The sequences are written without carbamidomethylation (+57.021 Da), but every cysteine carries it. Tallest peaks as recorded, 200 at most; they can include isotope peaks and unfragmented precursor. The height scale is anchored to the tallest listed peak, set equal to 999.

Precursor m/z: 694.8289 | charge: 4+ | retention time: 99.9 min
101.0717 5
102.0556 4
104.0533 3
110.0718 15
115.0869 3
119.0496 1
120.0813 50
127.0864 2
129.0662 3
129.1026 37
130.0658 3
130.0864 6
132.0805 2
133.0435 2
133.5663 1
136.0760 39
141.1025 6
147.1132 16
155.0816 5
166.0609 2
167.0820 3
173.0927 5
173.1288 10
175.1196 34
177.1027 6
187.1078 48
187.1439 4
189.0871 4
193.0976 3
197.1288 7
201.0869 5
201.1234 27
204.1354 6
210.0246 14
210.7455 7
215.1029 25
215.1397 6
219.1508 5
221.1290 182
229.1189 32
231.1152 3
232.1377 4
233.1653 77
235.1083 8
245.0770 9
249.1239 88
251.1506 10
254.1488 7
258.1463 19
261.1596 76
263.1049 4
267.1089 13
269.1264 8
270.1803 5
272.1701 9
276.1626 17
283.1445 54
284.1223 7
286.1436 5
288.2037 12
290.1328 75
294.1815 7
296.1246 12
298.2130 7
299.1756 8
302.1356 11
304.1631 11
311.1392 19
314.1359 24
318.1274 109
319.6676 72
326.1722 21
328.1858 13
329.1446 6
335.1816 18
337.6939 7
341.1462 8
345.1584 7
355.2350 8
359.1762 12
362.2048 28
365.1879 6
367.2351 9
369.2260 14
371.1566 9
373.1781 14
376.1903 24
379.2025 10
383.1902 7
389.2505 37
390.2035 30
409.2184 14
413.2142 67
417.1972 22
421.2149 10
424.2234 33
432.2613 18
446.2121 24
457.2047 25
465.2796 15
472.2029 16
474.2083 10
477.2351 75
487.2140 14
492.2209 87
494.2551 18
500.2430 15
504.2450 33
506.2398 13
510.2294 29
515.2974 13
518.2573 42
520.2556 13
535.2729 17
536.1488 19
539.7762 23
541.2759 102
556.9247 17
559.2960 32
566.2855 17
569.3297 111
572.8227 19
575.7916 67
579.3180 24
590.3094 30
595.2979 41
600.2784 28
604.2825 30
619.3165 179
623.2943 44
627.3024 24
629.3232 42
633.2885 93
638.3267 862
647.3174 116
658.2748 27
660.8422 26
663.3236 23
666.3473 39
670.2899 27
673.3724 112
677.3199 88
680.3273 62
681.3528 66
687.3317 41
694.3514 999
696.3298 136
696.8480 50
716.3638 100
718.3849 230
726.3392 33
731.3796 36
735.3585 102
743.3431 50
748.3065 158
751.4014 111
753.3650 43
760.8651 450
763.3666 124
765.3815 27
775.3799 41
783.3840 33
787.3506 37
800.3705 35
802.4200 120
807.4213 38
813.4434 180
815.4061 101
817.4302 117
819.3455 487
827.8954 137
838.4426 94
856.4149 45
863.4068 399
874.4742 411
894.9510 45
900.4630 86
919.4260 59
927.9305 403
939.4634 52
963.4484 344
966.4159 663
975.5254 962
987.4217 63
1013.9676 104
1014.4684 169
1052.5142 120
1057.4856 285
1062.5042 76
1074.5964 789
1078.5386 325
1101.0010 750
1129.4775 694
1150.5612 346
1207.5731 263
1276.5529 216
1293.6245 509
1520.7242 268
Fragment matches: 147.1132 = y1 +K, 413.2142 = y3 +HE, 541.2759 = y5 +GA, 638.3267 = y6 +P, 319.6676 = y6 2+, 838.4426 = y8 +SL, 763.3666 = y14 2+, 827.8954 = y15 2+ +E, 863.4068 = y16 2+ +A, 927.9305 = y17 2+ +E, 963.4484 = y18 2+ +A, 1013.9676 = y19 2+ +T, 1057.4856 = y20 2+ +S, 1101.0010 = y21 2+ +S, 249.1239 = b2 +TF, 362.2048 = b3 +L, 477.2351 = b4 +D, 129.1026 = y1-H2O, 130.0864 = y1-NH3, 258.1463 = y2-H2O, 130.0658 = y2-NH3 2+, 726.3392 = y13-NH3 2+, 231.1152 = b2-H2O, 221.1290 = a2, 284.1223 = internal-DVS-H2O, 302.1356 = internal-DVS, 318.1274 = internal-ETS, 328.1858 = internal-LDV, 376.1903 = internal-FLD, 492.2209 = internal-PGAHE, 102.0556 = imm(E), 110.0718 = imm(H), 120.0813 = imm(F), 1014.4684 = y19 2+ M+1
Peptide: TFLDVSSTAEAEGREDETSLPGAHEK [99%]
PTMs: none
Chemical formula: C116H182N32O47
Monoisotopic mass: 2775.2835 Da
Mass error: +1.1 ppm
Share of listed intensity explained: 27%
Bond coverage: 16 of 25
Protein match: ThiF family protein (TGRH88_050980, A0A7J6JYG2)
Protein positions: 304-329
Measured neutral mass: 2775.286 Da
Order not shown by the fragments: T1-F2, G13-T18, S19-L20, G22-A23, H24-E25
Likely co-fragmented peptide: LIANM[+15.9949]PESGPSYEFHLTR (3+, m/z 693.34): 175.1196 = y1, 298.2130 = b3, 389.2505 = y3, 559.2960 = b5, 802.4200 = y6, 1052.5142 = y8, 1293.6245 = y11

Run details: The study covers Homo sapiens and Toxoplasma gondii RH. Conditions of this sample: strain: RH AP2XII-1 mAID / AP2XI-2 mAID; material: infected human foreskin fibroblast cells; genotype: AP2XII-1 and AP2XI-2 conditional double knockdown (auxin-inducible degron); treatment: indole-3-acetic acid (AP2 depletion); time: 48 h; medium: DMEM with 10% fetal bovine serum. Peptides were generated by digestion with trypsin. What were the spectra measured on? Q Exactive HF.